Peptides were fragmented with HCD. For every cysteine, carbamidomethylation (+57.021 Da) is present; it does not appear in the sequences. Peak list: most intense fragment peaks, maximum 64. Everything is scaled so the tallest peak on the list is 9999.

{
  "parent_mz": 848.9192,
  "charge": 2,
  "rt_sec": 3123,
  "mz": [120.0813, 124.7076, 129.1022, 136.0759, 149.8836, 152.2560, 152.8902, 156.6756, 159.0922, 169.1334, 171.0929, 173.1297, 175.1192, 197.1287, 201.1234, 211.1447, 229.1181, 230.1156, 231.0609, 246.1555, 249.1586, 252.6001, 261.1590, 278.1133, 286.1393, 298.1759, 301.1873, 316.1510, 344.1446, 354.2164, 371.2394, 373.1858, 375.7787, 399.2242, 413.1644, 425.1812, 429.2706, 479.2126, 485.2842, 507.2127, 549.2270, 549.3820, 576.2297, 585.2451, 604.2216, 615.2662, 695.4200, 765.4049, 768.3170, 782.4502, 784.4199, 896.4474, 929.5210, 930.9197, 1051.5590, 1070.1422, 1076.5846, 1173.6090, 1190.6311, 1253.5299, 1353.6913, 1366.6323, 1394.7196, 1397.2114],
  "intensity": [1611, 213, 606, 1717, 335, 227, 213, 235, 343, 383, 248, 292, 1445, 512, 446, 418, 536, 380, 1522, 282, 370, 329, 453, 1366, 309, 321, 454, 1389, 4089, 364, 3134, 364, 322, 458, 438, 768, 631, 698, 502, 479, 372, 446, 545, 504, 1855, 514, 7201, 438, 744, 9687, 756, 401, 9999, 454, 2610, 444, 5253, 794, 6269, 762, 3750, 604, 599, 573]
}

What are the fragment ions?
{"175.12": "y1+ +R", "371.24": "y3+ +PV", "485.28": "y4+ +N", "695.42": "y6+ +PL", "782.45": "y7+ +S", "929.52": "y8+ +F", "1076.58": "y9+ +F", "1190.63": "y10+ +N", "1353.69": "y11+ +Y", "231.06": "b2+ +N(deam)D", "344.14": "b3+ +I", "507.21": "b4+ +Y", "768.32": "b6+ +NF", "354.22": "y3-NH3+", "1173.61": "y10-NH3+", "604.22": "b5-NH3+", "316.15": "a3+", "479.21": "a4+", "169.13": "internal PV-CO", "197.13": "internal PV", "201.12": "internal DI-CO", "211.14": "internal PL", "229.12": "internal DI", "278.11": "internal YN", "298.18": "internal SPL", "425.18": "internal YNF", "120.08": "imm F", "136.08": "imm Y"}

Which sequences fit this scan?
N(deam)DIYNFFSPLNPVR
Confidence in the match: very strong
Alternatives: n/a

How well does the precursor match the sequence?
m/z (calc) = 848.9201; error = -1.1 ppm.

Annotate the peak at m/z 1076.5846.
m/z 1076.5846 is due to y9+, that is, the last 9 residues (FFSPLNPVR), charge 1+.

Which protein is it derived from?
Heterogeneous nuclear ribonucleoprotein H (HNRNPH1, P31943), residues 303 to 316 (other genes whose proteins hold it: 1).